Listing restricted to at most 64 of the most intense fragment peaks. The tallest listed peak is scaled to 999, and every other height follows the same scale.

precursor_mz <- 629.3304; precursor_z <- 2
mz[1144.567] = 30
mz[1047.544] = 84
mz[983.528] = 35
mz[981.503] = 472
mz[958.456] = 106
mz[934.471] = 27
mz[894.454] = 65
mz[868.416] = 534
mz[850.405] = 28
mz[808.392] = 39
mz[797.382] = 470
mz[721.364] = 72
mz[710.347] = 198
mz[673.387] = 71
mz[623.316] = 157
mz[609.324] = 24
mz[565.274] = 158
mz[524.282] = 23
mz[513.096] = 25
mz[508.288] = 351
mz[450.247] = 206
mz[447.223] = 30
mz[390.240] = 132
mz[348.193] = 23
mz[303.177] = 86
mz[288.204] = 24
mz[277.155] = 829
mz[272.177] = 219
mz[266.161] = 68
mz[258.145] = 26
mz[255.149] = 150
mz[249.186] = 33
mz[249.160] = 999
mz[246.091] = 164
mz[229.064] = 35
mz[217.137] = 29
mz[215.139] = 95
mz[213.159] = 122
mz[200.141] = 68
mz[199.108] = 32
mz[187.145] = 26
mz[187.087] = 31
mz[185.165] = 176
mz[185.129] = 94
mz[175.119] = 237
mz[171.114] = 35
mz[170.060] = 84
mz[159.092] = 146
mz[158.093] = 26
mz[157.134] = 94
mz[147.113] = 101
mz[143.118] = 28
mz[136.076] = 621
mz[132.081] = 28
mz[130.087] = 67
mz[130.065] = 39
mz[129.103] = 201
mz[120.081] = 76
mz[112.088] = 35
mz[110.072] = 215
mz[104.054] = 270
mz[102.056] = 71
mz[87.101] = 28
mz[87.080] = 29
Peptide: LYLASSDGYLR - confident
Elemental formula: C57H88N14O18 | Calculated mass: 1256.6401 Da | Mass error: +4.9 ppm | Share of listed intensity explained: 59% | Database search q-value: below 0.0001 | Protein match: Pyrrolo-quinoline quinone (Pden_2426, A1B4R9) | Observed mass: 1256.646 Da | Order not shown by the fragments: G8-Y9
Peak annotations: {"y1": 175.119, "y2": 288.204, "y4": 508.288, "y5": 623.316, "y6": 710.347, "y7": 797.382, "y8": 868.416, "y9": 981.503, "y10": 1144.567, "b2": 277.155, "b3": 390.240, "y1-NH3": 158.093, "y8-H2O": 850.405, "a2": 249.160, "internal LA-CO": 157.134, "internal LA": 185.129, "internal YLA": 348.193, "immonium R-NH3": 112.088, "immonium Y": 136.076}

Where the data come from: The sample is from Paracoccus denitrificans PD1222. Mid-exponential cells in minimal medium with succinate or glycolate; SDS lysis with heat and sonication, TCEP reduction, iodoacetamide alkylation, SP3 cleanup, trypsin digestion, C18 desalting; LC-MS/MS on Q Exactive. The sample: strain: PD1222; material: cells; time: mid-exponential phase; extract: SDS lysate, tryptic peptides (SP3). The protease used was trypsin. Measurements were performed with Q Exactive as the instrument.